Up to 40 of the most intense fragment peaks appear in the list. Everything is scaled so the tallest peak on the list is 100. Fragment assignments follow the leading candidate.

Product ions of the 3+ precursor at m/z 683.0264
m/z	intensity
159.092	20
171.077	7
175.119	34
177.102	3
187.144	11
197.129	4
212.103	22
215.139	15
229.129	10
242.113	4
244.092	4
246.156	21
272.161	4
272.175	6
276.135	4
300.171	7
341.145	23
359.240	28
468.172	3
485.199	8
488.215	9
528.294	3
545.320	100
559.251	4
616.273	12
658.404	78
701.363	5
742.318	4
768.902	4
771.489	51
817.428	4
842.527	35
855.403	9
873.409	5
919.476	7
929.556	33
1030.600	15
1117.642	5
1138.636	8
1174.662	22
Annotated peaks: 175.12 = y1 +R | 246.16 = y2 +A | 359.24 = y3 +L | 545.32 = y4 +W | 658.40 = y5 +L | 771.49 = y6 +L | 842.53 = y7 +A | 929.56 = y8 +S | 1030.60 = y9 +T | 1117.64 = y10 +S | 1174.66 = y11 +G | 242.11 = b3 +GSP | 485.20 = b5 +NE | 873.41 = b9 | 229.13 = y2-NH3 | 528.29 = y4-NH3 | 468.17 = b5-NH3 | 742.32 = b8-H2O | 855.40 = b9-H2O | 212.10 = PN internal | 244.09 = NE internal | 272.16 = SAL internal | 272.18 = LW-CO internal | 276.14 = FAG internal | 300.17 = LW internal | 341.15 = PNE internal | 488.22 = PNEF internal | 559.25 = PNEFA internal | 616.27 = PNEFAG internal | 159.09 = imm(W)
Assignment: GSPNEFAGIGSTSALLWLAR
Est. probability: 0.99
Modified residues: none | Calculated mass: 2046.0534 Da | Mass error: +1.9 ppm | Matched intensity: 90% | Cleavages seen: 13 of 19 | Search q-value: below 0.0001 | Protein match: Probable glutamyl endopeptidase, chloroplastic (KK1_030772, A0A151RYR0) | Location: 688-707 | Taxon: Cajanus cajan | Order taken from the database: G1-P3, N4-E5, F6-I9

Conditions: Sample source (organism): Cajanus cajan. Sample details: material: leaf. Enzyme: trypsin. The experiment used Q Exactive HF as its mass spectrometer.